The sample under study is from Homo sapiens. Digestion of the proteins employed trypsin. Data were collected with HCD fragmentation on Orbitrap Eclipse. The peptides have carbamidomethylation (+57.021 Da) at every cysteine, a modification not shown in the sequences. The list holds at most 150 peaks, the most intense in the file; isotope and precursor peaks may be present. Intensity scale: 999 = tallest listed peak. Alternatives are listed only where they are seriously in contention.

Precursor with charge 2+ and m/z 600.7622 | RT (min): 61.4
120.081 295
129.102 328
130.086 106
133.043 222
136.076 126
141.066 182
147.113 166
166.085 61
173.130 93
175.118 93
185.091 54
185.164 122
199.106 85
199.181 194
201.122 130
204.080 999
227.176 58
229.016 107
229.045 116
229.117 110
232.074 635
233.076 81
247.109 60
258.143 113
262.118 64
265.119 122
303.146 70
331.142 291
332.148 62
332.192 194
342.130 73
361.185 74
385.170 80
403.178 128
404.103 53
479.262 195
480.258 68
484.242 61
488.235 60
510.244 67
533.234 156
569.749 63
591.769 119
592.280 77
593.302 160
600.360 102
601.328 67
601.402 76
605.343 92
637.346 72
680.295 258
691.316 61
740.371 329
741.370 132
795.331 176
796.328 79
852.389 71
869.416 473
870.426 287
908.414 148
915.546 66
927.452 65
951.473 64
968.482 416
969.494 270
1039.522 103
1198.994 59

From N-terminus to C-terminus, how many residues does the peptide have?
It contains 10 residues.

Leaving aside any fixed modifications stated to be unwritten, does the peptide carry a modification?
No, nothing to report.

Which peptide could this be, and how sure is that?
EYLDFGDGER 0.99

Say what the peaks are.
175.118 [y1+ +R]; 361.185 [y3+ +GE]; 533.234 [y5+ +GD]; 680.295 [y6+ +F]; 795.331 [y7+ +D]; 908.414 [y8+ +L]; 265.119 [a2+]; 120.081 [imm. F]; 136.076 [imm. Y]; 796.328 [y7+ M+1]

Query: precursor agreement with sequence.
The error is +0.3 ppm, given a calculated m/z of 600.7620.

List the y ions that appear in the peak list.
y1, y3, y5, y6, y7 and y8.

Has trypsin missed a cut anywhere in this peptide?
The peptide contains none.

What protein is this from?
Sine oculis-binding protein homolog (SOBP, A7XYQ1), residues 236 to 245.